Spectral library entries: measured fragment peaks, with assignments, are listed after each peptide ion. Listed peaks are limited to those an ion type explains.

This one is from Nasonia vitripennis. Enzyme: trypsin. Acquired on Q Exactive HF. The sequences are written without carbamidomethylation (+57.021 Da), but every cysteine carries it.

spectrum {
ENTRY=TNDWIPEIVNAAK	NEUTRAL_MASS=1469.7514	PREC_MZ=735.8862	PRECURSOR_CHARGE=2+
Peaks
[129.102:177] y1-18, [130.087:57] y1-17, [147.113:110] y1, [159.091:119] imm(W), [201.123:135] y2-17, [216.098:159] b2, [227.102:72] internal PE, [302.113:91] internal DW
[331.124:520] b3, [340.187:96] internal IPE, [403.230:103] y4, [439.254:51] internal PEIV, [489.206:177] a4, [500.176:50] b4-17, [502.297:80] y5, [517.204:195] b4
[630.285:63] b5, [841.477:999] y8, [954.566:127] y9
}
Chance of being right: 99%

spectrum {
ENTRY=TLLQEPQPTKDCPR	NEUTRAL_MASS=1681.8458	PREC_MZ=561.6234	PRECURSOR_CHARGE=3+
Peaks
[175.118:150] y1, [187.144:999] a2, [215.139:359] b2, [226.119:218] internal PQ, [242.149:151] internal LQ, [371.192:88] internal LQE, [432.201:103] y3, [549.769:329] y9^2
[605.286:180] y10-18^2, [669.812:175] y11-17^2, [678.322:99] y11^2, [734.862:263] y12^2, [873.427:544] y7, [1098.542:190] y9
}
Chance of being right: 99%

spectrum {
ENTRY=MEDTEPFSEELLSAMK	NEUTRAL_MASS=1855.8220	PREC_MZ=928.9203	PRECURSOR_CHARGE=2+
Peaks
[129.102:198] y1-18, [147.113:94] y1, [199.071:72] internal DT-18, [217.081:89] internal DT, [231.097:59] internal TE, [233.095:179] a2, [245.075:54] internal ED, [261.090:282] b2
[278.153:63] y2, [328.113:170] internal EDT-18, [346.125:116] internal EDT, [376.116:226] b3, [436.222:146] y4, [459.152:137] b4-18, [475.163:68] internal EDTE, [477.164:153] b4
[549.307:94] y5, [588.196:111] b5-18, [590.243:55] internal PFSEE, [606.202:83] b5, [626.317:93] y11^2, [662.391:77] y6, [703.330:102] internal PFSEEL, [791.436:65] y7
[920.475:95] y8, [1007.506:130] y9, [1154.579:71] y10, [1233.621:60] y11-18, [1251.628:999] y11, [1380.670:91] y12, [1596.747:76] y14
}
Chance of being right: 99%

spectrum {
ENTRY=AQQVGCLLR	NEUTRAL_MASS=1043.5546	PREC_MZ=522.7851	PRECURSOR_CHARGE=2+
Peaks
[84.045:144] imm(Q-17), [86.097:999] imm(L/I), [101.071:228] imm(Q), [158.092:123] y1-17, [175.119:412] y1, [183.076:303] b2-17, [200.103:453] b2, [328.162:182] b3
[618.339:464] y5, [717.407:344] y6, [845.466:496] y7
}
Chance of being right: 99%

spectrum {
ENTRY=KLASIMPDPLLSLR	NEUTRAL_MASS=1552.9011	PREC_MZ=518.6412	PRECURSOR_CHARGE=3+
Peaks
[175.119:185] y1, [183.149:218] internal PL-28, [185.092:139] internal PD-28, [211.144:140] internal PL, [213.087:515] internal PD, [349.731:355] y6^2, [375.236:222] y3, [485.346:88] a5
[488.319:740] y4, [495.329:122] b5-18, [513.340:316] b5, [601.404:290] y5, [626.374:96] b6-18, [644.380:364] b6, [698.456:999] y6, [813.485:96] y7
[856.461:319] b8, [910.536:191] y8
}
Chance of being right: 99%

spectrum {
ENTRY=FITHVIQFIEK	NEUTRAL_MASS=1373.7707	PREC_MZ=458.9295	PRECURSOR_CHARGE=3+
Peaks
[101.071:47] imm(Q), [102.055:106] imm(E), [110.071:153] imm(H), [120.081:999] imm(F), [129.102:219] y1-18, [130.086:89] y1-17, [147.112:151] y1, [215.138:82] internal IT
[233.164:270] a2, [239.113:187] internal TH, [243.133:50] internal IE, [258.144:105] y2-18, [276.156:67] y2, [338.180:94] internal THV, [389.235:61] y3, [499.265:56] b4
[507.291:149] y8^2, [536.304:80] y4, [557.813:95] y9^2, [598.333:54] b5, [664.366:61] y5, [777.448:121] y6, [876.515:137] y7
}
Chance of being right: 99%